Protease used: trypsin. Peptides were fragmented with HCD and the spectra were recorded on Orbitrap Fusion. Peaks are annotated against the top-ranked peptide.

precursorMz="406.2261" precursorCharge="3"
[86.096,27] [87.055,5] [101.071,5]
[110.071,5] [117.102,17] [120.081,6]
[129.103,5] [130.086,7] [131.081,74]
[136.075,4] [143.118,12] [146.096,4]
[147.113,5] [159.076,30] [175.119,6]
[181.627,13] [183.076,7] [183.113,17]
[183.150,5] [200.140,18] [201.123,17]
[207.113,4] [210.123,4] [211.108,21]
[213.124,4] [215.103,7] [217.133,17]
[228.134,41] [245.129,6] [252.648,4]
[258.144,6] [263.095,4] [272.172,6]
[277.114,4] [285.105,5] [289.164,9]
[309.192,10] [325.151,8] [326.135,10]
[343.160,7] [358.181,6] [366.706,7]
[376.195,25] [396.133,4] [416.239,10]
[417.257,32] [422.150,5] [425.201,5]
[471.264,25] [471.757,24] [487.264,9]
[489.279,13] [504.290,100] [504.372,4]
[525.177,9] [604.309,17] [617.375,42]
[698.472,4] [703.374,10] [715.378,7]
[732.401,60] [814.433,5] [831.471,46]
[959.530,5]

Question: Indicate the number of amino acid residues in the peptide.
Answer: A total of 12 residues.

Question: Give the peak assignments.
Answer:
ion	m/z
y5	504.29
a2	131.08
y7	732.40
y8	831.47
y6	617.38
int VQ	228.13
y4	417.26
b2	159.08
imm(L/I)	86.10
y9-H2O++	471.26
y9-NH3++	471.76
int VQ-CO	200.14
int IS	201.12
int IS-H2O	183.11
y8++	416.24
y6++	309.19
y5-NH3	487.26
int QVD	343.16
y1-NH3	130.09
int VD	215.10
y7-NH3	715.38
y7++	366.71
b3	258.14
int SGGR	358.18
y1	147.11
imm(Q)	101.07
y1-H2O	129.10
y9	959.53
y5++	252.65

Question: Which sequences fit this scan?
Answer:
  SAVQVDISGGRK	0.99

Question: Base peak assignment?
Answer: Identity of m/z 504.290: y5 - the last 5 residues (SGGRK), charge 1+.

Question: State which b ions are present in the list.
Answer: b2 and b3.

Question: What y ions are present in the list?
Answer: y1, y4, y5, y6, y7, y8 and y9.